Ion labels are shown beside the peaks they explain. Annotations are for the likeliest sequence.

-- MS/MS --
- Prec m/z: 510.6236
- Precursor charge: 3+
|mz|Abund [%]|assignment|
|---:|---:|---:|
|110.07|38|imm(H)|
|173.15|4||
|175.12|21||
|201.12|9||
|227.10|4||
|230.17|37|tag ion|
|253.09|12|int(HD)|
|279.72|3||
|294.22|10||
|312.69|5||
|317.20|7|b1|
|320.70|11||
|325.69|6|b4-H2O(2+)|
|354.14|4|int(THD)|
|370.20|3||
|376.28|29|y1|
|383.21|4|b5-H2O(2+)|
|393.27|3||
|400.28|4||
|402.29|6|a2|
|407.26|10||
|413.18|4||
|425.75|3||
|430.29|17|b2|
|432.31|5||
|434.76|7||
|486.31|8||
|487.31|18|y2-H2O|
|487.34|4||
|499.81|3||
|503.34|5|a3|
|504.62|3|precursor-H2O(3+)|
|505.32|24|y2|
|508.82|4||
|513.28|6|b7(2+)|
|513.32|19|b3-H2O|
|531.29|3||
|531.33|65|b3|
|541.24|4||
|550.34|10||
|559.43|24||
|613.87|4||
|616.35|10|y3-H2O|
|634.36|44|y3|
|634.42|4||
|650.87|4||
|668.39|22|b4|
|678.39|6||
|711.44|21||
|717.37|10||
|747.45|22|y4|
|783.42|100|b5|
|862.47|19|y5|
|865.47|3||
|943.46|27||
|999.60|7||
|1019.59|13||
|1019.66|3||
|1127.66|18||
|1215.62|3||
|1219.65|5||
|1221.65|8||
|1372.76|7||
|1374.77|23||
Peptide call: (tmt)-SITHDIEEK(tmt)
Match confidence: 99%
Elemental formula: C61[13C]8H114N14[15N]2O22
Monoisotopic mass: 1528.8503 Da
Error: -0.8 ppm
Bond coverage: 8 of 8
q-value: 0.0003

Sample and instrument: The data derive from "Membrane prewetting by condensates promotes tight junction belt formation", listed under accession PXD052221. Origin (species): Canis lupus familiaris. Sample conditions: strain: MDCK-II. Enzyme used for proteolysis: trypsin. Run on Orbitrap Fusion Lumos.